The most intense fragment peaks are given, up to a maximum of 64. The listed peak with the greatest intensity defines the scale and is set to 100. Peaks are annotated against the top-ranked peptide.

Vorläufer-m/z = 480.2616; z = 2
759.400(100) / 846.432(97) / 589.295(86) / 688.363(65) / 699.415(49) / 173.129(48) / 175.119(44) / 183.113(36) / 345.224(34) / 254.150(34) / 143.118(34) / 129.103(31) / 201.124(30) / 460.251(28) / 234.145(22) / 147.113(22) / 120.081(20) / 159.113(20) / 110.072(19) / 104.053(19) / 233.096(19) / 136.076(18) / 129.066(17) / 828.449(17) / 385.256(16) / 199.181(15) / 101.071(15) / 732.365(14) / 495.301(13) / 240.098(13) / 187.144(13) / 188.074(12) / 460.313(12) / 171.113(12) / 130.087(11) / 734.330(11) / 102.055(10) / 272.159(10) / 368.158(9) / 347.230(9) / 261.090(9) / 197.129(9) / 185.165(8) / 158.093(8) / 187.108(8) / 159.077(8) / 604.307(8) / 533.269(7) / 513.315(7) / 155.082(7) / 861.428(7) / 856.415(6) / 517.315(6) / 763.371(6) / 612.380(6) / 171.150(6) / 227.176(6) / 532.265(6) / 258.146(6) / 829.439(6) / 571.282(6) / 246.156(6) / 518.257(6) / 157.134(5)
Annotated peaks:
175.12	y1 +R
246.16	y2 +A
345.22	y3 +V
460.25	y4 +D
589.30	y5 +E
688.36	y6 +V
759.40	y7 +A
846.43	y8 +S
201.12	b2 +LS
272.16	b3 +A
158.09	y1-NH3
571.28	y5-H2O
183.11	b2-H2O
254.15	b3-H2O
173.13	a2
143.12	int AV-CO
159.08	int SA
171.11	int AV
258.15	int SAV
102.06	immonium E
Ranked matches:
1. LSAVEDVAR | 99%
PTMs: none; Monoisotopic mass: 958.5084 Da; Error: +0.3 ppm; Share of listed intensity explained: 55%; Bond coverage: 8 of 8; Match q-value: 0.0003; From protein: I/6 autoantigen (Q26768); Protein positions: 41-49; Protein's organism: Trypanosoma brucei; Stretches of unproven order: none

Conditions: Source organism: Trypanosoma brucei. The sample: material: cells; time: bloodstream form. Proteins were proteolysed with trypsin. Spectrometer: Q Exactive. Processing: isotope clusters collapsed and converted to charge 1; other peaks left as measured.